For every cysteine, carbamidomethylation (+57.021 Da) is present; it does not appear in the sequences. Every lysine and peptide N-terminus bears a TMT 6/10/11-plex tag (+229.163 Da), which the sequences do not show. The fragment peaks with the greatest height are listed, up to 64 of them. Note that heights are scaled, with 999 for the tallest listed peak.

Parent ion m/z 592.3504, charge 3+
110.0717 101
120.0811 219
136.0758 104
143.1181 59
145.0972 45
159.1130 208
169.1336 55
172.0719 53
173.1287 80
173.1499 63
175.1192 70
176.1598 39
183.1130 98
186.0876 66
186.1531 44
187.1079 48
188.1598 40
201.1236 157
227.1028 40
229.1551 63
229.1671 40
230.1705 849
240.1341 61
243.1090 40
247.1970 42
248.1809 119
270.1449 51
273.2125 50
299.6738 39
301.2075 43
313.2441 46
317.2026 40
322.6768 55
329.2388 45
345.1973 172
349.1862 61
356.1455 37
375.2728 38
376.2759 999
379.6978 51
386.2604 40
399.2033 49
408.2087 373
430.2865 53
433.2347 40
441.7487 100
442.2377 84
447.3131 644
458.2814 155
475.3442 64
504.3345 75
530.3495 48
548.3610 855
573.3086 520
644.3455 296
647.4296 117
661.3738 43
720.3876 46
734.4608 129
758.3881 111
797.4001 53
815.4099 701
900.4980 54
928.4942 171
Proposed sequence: DIDANGILSVTAK
Match probability: 99%
Runners-up: none in contention
Modified residues: only the fixed ones
Chemical formula: C72[13C]8H137N17[15N]2O25
Error: +2.9 ppm
Intensity explained: 72%
Cleavages seen: 12 of 12
Organism: Emiliania huxleyi
Neutral mass: 1774.029 Da
Cleavage: one end was not made by the enzyme
Peak assignments: y1 (376.2759) | y3 (548.3610) | tag ion (230.1705) | b6 (815.4099) | y2 (447.3131) | b3 (573.3086) | b4 (644.3455) | SV-CO internal (159.1130) | b1 (345.1973) | b7 (928.4942) | LS internal (201.1236) | b2 (458.2814) | y5 (734.4608) | y4 (647.4296) | b5 (758.3881) | LS-H2O internal (183.1130) | LS-CO internal (173.1287) | AN internal (186.0876) | a7 (900.4980) | a2 (430.2865) | NG internal (172.0719) | b6-H2O (797.4001) | y3-H2O (530.3495) | SV internal (187.1079) | ANG internal (243.1090) | a1 (317.2026)

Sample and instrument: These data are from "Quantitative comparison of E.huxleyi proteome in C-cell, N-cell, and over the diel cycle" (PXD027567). Sample source (organism): Emiliania huxleyi. The peptides come from proteins digested with trypsin. Instrument and fragmentation method: Q Exactive HF, HCD.